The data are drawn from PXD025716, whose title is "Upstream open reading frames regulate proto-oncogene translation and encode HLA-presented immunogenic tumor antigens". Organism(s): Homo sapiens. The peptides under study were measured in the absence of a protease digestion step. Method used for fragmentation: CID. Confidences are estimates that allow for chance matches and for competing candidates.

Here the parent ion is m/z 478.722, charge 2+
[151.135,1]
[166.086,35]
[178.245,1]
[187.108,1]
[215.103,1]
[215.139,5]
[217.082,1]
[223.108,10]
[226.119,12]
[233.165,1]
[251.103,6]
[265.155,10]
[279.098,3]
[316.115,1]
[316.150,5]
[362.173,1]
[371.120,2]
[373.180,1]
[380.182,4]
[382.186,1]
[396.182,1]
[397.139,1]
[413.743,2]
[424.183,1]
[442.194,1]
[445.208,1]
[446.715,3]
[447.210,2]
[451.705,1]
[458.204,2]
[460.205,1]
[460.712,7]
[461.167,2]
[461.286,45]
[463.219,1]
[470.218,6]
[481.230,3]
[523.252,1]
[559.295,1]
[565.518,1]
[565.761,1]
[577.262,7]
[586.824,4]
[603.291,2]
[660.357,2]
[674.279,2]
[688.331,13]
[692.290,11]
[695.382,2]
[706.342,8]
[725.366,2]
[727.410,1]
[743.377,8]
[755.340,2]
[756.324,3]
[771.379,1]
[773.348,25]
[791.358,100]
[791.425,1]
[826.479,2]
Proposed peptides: {"SYPQTDVF": 0.99}
Molecular formula: C44H61N9O15
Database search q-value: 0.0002
Observed mass: 955.429 Da
Order not shown by the fragments: S1-Y2, P3-Q4
Interpreted peaks:
| m/z | ion |
|---|---|
| 791.358 | b7 |
| 166.086 | y1 |
| 773.348 | b7-H2O |
| 688.331 | y6-H2O |
| 226.119 | int PQ |
| 692.290 | b6 |
| 223.108 | a2 |
| 265.155 | y2 |
| 706.342 | y6 |
| 577.262 | b5 |
| 251.103 | b2 |
| 316.150 | int TDV |
| 380.182 | y3 |
| 481.230 | y4 |
| 458.204 | b4-H2O |
| 674.279 | b6-H2O |
| 215.103 | int DV |
| 442.194 | int PQTD |
| 362.173 | y3-H2O |
| 217.082 | int TD |
| 463.219 | y4-H2O |
| 187.108 | int DV-CO |